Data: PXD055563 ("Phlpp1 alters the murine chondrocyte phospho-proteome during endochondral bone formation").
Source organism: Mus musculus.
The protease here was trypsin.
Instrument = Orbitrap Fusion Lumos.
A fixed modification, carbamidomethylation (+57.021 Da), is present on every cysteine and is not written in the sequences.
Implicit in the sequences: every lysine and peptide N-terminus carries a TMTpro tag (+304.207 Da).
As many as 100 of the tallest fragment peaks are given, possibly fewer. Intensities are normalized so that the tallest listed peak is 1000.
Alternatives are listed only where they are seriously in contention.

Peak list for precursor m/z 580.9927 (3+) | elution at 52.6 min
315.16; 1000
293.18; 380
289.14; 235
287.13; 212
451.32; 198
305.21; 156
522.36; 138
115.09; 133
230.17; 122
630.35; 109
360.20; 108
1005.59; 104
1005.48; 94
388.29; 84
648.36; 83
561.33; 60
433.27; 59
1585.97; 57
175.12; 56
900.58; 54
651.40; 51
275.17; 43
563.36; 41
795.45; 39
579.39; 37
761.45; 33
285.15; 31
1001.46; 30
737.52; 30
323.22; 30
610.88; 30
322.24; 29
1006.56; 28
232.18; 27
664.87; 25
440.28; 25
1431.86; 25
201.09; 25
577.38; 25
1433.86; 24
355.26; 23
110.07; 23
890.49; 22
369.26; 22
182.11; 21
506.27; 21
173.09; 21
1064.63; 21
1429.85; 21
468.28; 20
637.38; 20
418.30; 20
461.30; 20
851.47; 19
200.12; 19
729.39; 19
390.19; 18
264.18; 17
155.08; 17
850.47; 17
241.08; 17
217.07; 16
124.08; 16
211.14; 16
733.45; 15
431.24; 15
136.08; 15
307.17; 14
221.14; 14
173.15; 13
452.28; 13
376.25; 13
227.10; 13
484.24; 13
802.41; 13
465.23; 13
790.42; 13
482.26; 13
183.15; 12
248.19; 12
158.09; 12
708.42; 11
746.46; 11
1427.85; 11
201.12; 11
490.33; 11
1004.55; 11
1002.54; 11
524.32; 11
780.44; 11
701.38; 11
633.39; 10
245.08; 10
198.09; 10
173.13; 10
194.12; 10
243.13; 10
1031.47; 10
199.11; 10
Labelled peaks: 451.32 [y1], 522.36 [y2], 651.40 [y3], 780.44 [y4], 851.47 [y5], 433.27 [b1], 561.33 [b2], 648.36 [b3], 761.45 [b4], 890.49 [b5], 633.39 [y3-H2O], 630.35 [b3-H2O], 733.45 [a4], 305.21 [cleaved tag]
Putative peptide: QQSLEAEEAK
How sure: 0.99
Other possibilities: none close
Precursor error: +0.7 ppm | Bond coverage: 9 of 9 | Organism: Mus musculus | Neutral mass: 1739.956 Da